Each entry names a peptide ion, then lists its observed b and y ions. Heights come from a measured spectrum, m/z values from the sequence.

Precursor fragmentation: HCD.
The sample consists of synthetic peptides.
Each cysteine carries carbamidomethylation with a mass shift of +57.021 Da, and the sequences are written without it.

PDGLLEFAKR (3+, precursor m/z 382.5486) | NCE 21
152.111 (1%) = y2(2+)
175.119 (5%) = y1
187.629 (2%) = y3(2+)
213.087 (11%) = b2
261.163 (29%) = y4(2+)
270.108 (4%) = b3
303.214 (7%) = y2
325.685 (5%) = y5(2+)
374.251 (20%) = y3
382.227 (19%) = y6(2+)
438.769 (5%) = y7(2+)
467.279 (56%) = y8(2+)
496.277 (15%) = b5
521.319 (33%) = y4
524.793 (100%) = y9(2+)
625.319 (13%) = b6
650.362 (21%) = y5
763.446 (12%) = y6
772.388 (2%) = b7

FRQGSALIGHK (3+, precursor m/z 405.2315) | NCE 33
147.113 (21%) = y1
227.642 (8%) = y4(2+)
245.132 (4%) = b4(2+)
284.172 (33%) = y2
288.648 (8%) = b5(2+)
304.177 (12%) = b2
341.193 (72%) = y3
432.235 (4%) = b3
454.277 (82%) = y4
489.257 (15%) = b4
567.361 (33%) = y5
576.289 (33%) = b5
638.398 (10%) = y6
647.326 (100%) = b6
760.410 (28%) = b7

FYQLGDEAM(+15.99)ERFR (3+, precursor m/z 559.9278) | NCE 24
311.139 (15%) = b2
413.205 (1%) = y6(2+)
439.198 (17%) = b3
477.727 (7%) = y7(2+)
535.240 (6%) = y8(2+)
552.282 (3%) = b4
563.751 (56%) = y9(2+)
620.293 (61%) = y10(2+)
684.322 (100%) = y11(2+)
765.854 (20%) = y12(2+)

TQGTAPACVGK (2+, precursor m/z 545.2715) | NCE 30
147.113 (19%) = y1
204.134 (7%) = y2
230.114 (57%) = b2
287.135 (11%) = b3
388.183 (6%) = b4
631.323 (42%) = y6
702.360 (15%) = y7
803.408 (9%) = y8
860.429 (100%) = y9

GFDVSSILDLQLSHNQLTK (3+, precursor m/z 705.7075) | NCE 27
147.113 (2%) = y1
205.097 (24%) = b2
248.160 (4%) = y2
320.124 (52%) = b3
361.245 (2%) = y3
370.706 (1%) = y6(2+)
414.222 (1%) = y7(2+)
419.193 (7%) = b4
470.764 (1%) = y8(2+)
489.303 (1%) = y4
506.225 (4%) = b5
534.793 (1%) = y9(2+)
591.336 (4%) = y10(2+)
593.257 (1%) = b6
603.346 (3%) = y5
648.849 (7%) = y11(2+)
705.391 (19%) = y12(2+)
740.405 (3%) = y6
761.933 (11%) = y13(2+)
805.449 (27%) = y14(2+)
819.425 (1%) = b8
827.437 (7%) = y7
848.965 (100%) = y15(2+)
898.499 (26%) = y16(2+)
940.521 (5%) = y8
956.013 (57%) = y17(2+)
1068.580 (3%) = y9
1181.664 (2%) = y10
1296.691 (3%) = y11
1409.775 (2%) = y12
1522.859 (1%) = y13

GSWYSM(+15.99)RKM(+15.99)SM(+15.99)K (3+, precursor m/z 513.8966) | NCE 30
145.061 (16%) = b2
147.113 (18%) = y1
331.140 (6%) = b3
381.180 (2%) = y3
406.710 (2%) = y6(2+)
523.743 (51%) = y8(2+)
605.275 (100%) = y9(2+)
698.315 (48%) = y10(2+)